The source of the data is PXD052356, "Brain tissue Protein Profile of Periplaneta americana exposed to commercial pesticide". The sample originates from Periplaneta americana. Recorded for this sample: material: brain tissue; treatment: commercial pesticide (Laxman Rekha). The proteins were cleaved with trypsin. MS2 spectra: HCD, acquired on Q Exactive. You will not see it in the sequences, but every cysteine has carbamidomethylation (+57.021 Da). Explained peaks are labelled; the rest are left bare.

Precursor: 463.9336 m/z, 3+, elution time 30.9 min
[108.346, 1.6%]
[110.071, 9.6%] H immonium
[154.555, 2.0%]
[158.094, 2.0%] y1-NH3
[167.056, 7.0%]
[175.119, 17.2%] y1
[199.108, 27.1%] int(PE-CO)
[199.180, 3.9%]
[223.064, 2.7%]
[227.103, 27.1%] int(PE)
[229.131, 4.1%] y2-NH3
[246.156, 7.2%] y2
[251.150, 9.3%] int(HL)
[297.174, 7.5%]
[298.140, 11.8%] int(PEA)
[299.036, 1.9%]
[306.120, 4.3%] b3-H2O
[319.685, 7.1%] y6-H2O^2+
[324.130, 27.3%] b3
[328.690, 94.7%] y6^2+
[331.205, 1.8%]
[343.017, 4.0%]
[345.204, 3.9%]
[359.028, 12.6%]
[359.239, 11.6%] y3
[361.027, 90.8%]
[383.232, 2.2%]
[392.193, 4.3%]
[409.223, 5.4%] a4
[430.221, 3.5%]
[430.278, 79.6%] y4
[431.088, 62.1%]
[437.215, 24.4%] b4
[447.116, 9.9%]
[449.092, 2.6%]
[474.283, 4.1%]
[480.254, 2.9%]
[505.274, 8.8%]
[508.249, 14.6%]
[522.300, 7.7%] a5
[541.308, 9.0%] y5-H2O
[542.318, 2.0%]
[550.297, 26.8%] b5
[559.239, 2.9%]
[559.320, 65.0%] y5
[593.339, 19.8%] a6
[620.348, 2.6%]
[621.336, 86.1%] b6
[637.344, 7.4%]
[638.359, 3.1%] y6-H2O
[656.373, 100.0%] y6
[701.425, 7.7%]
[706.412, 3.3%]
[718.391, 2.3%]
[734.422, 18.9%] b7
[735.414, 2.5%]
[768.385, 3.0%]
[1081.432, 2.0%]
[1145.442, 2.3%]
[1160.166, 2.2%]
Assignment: GEHLLAIPEAIAR
Estimated confidence: secure, 99%
Elemental formula: C62H104N18O18; Bond coverage: 10 of 12; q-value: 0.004; Source protein: Uncharacterized protein (ANN_00970, A0ABQ8TUQ5); Taxon: Periplaneta americana; Neutral mass: 1388.779 Da; Order not fixed by the main ion series: G1-H3